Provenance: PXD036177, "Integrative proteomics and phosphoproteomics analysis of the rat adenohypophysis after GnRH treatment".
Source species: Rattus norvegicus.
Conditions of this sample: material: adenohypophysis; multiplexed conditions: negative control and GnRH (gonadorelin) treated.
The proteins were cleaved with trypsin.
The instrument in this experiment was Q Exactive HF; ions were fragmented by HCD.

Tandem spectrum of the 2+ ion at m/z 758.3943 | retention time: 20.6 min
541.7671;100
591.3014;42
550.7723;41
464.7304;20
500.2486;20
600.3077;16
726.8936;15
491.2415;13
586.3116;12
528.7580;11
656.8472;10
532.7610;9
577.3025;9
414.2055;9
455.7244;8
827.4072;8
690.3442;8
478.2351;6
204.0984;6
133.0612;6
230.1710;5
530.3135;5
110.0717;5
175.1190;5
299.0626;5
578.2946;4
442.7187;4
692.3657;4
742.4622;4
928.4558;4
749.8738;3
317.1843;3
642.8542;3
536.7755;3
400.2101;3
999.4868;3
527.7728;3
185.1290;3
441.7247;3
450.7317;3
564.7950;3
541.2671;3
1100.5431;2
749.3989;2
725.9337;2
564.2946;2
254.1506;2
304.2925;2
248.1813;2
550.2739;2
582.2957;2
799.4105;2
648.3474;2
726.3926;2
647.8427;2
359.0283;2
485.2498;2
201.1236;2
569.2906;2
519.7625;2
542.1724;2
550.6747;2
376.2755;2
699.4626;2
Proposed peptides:
- (+229.16)-NSVC(+57.02)HTATVIAN, probability 99%
PTMs: a TMT 6/10/11-plex tag on the N-terminus and carbamidomethylation on C4 | Matched intensity: 70% | Bonds covered: 9 of 11 | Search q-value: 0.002 | Source protein: 26S proteasome non-ATPase regulatory subunit 1 (Psmd1, O88761) | Taxon: Rattus norvegicus | Precursor neutral mass: 1514.774 Da | Peptide ends: one end was not made by the enzyme | Order not fixed by the main ion series: N1-V3
Ion assignments:
110.0717	imm H
133.0612	y1
185.1290	internal IA
201.1236	internal TV
204.0984	y2
230.1710	cleaved tag
317.1843	y3
455.7244	b6-H2O^2
464.7304	b6^2
491.2415	b7-H2O^2
500.2486	b7^2
530.3135	b3
541.7671	b8-H2O^2
550.7723	b8^2
591.3014	b9-H2O^2
600.3077	b9^2
647.8427	b10-H2O^2
648.3474	b10-NH3^2
656.8472	b10^2
690.3442	b4
692.3657	b11^2
749.3989	prec-H2O^2
749.8738	prec-NH3^2
799.4105	a5
827.4072	b5
928.4558	b6
999.4868	b7
1100.5431	b8